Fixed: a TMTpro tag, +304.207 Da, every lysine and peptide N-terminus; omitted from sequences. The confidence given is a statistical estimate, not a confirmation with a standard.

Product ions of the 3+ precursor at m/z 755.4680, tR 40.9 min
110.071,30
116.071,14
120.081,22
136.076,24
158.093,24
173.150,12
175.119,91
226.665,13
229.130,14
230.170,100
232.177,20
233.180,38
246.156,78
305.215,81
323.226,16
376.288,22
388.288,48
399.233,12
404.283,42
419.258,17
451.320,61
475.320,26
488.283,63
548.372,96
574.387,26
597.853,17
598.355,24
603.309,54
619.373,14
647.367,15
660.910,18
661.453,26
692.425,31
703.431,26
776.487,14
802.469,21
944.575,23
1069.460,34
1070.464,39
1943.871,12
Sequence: VAVEAKNPADLPK
How sure: almost certain, 99%
Chemical formula: C84[13C]21H177N19[15N]6O28
Theoretical neutral mass: 2263.3722 Da
Mass error: +4.4 ppm
Explained intensity: 36%
Bonds covered: 9 of 12
Organism: Homo sapiens
Peaks accounted for:
451.320 → y(1)
548.372 → y(2)
661.453 → y(3)
776.487 → y(4)
944.575 → y(6)
404.283 → b(1)
475.320 → b(2)
574.387 → b(3)
703.431 → b(4)
660.910 → b(7)(2+)
802.469 → b(10)(2+)
376.288 → a(1)
305.215 → tag ion

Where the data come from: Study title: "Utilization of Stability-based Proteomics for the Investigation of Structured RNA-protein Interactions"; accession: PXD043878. Derived from Homo sapiens. Recorded for this sample: strain: LNCaP; material: nuclear lysate. Protein cleavage by trypsin. How were the spectra acquired? On Orbitrap Exploris 480, using HCD.